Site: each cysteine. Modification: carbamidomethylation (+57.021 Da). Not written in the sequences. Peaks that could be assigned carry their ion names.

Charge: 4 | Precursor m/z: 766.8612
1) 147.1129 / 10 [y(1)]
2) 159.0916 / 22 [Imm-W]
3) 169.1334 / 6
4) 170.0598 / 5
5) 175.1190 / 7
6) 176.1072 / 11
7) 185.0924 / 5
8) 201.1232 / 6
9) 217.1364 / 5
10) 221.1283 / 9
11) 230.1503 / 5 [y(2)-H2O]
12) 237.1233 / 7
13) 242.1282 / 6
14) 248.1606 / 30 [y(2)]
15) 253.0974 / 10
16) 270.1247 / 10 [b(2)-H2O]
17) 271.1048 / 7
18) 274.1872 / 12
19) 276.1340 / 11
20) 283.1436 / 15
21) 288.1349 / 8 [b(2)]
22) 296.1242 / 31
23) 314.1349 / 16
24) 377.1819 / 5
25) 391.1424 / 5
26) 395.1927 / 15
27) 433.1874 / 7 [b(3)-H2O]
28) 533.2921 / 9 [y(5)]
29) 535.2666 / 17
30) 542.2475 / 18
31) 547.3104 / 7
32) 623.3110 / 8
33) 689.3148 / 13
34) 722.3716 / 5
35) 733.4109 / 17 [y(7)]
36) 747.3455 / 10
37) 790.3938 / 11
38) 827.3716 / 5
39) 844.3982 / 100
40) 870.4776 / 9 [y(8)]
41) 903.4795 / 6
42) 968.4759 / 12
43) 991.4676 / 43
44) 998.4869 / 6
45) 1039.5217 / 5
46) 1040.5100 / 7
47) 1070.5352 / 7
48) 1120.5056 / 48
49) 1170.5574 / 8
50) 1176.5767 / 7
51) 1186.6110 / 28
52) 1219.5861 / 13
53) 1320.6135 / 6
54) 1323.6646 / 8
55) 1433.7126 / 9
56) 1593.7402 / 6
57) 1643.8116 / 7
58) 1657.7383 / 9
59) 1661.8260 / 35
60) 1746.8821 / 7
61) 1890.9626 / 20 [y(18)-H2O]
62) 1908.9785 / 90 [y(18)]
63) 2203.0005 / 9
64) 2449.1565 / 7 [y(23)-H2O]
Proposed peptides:
  WTYFQAEDDPGREQTGLEAHSLGLDTK: 90%
PTMs: none | Molecular formula: C134H198N36O47 | Precursor mass error: -1.7 ppm | Bond coverage: 7 of 26 | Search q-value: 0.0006 | Organism: Cricetulus griseus | Measured neutral mass: 3063.416 Da

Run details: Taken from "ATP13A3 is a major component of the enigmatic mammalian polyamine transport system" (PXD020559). This sample is of Cricetulus griseus origin. Recorded for this sample: strain: CHO cells; material: cells; extract: membrane fraction. Protease used: trypsin. For these measurements the instrument was Q Exactive HF. These are deconvoluted peaks, so an ion of higher charge, the precursor included, can appear at its 1+ m/z.